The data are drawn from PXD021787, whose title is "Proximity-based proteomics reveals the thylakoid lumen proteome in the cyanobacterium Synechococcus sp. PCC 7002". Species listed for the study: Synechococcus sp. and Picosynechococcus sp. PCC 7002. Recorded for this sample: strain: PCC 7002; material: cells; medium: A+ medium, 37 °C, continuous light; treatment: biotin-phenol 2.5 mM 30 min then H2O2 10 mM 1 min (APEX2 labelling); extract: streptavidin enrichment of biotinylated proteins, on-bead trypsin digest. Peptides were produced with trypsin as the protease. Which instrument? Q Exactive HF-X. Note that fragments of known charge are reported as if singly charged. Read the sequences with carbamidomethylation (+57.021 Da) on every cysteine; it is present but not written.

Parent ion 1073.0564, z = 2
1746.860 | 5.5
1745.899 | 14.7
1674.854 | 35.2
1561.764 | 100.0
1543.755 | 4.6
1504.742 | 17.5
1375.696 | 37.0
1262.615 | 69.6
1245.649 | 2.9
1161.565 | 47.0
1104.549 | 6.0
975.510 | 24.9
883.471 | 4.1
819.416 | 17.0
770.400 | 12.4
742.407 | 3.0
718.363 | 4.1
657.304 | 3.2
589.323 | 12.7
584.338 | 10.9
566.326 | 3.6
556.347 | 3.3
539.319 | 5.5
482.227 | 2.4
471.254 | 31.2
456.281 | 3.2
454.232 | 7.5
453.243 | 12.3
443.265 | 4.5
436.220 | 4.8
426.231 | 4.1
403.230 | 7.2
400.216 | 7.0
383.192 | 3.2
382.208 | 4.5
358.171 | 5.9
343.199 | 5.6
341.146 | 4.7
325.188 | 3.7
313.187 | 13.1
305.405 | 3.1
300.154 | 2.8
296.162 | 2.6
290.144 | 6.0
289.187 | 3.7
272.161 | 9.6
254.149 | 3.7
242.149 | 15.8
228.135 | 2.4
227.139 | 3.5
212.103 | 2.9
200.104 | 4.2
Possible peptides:
1. SAIQALGEITGEGVTESVLDR, confident
Modified residues: none
Chemical formula: C90H153N25O35
Theoretical neutral mass: 2144.0961 Da
Precursor error: +1.0 ppm
Matched intensity: 88%
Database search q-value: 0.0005
From protein: tRNA modification GTPase MnmE (mnmE, B1XKC3)
Position in protein: 431-451
Precursor neutral mass: 2144.098 Da
Stretches of unproven order: S1-I3, G13-V14, S17-V18, D20-R21
Ion assignments:
m/z 200.10: internal QA
m/z 242.15: internal IQ
m/z 254.15: b3-H2O
m/z 272.16: b3
m/z 290.14: y2
m/z 300.15: internal LGE
m/z 313.19: internal AIQ
m/z 382.21: b4-H2O
m/z 383.19: b4-NH3
m/z 400.22: b4
m/z 403.23: y3
m/z 453.24: b5-H2O
m/z 454.23: b5-NH3
m/z 471.25: b5
m/z 566.33: b6-H2O
m/z 584.34: b6
m/z 589.32: y5
m/z 718.36: y6
m/z 742.41: a8
m/z 770.40: b8
m/z 819.42: y7
m/z 883.47: b9
m/z 975.51: y9
m/z 1104.55: y10
m/z 1161.57: y11
m/z 1262.62: y12
m/z 1375.70: y13
m/z 1504.74: y14
m/z 1543.76: y15-H2O
m/z 1561.76: y15
m/z 1674.85: y16
m/z 1745.90: y17